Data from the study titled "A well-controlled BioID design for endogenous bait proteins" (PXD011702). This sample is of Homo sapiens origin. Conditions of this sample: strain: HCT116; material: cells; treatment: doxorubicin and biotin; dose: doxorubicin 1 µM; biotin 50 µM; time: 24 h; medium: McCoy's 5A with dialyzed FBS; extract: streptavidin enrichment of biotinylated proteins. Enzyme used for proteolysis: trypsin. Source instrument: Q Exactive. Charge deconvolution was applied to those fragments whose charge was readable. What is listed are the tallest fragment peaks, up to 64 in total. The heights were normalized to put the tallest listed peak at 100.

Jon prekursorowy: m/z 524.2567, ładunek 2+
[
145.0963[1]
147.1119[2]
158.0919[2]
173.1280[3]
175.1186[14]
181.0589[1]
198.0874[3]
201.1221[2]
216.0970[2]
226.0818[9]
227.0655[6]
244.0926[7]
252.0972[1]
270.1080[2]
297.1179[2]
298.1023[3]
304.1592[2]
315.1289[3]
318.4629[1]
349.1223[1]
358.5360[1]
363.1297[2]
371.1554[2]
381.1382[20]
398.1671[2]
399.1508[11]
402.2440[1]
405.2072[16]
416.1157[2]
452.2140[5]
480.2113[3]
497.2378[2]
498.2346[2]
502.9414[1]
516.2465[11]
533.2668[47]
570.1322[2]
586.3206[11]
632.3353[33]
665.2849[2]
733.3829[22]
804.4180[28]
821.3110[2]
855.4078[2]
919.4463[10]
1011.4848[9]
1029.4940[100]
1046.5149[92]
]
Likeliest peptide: QDATVQTER (very strong, 99%)
Precursor error: -0.4 ppm
Cleavages seen: 8 of 8
Protein: TP53-binding protein 1 (TP53BP1, Q12888)
Residues: 1192-1200
What each peak is:
158.0919	y1-NH3
173.1280	int(TV-CO)
175.1186	y1
201.1221	int(TV)
216.0970	a2
226.0818	b2-H2O
227.0655	b2-NH3
244.0926	b2
297.1179	b3-H2O
298.1023	b3-NH3
304.1592	y2
315.1289	b3
398.1671	b4-H2O
399.1508	b4-NH3
405.2072	y3
497.2378	b5-H2O
533.2668	y4
632.3353	y5
733.3829	y6
804.4180	y7
919.4463	y8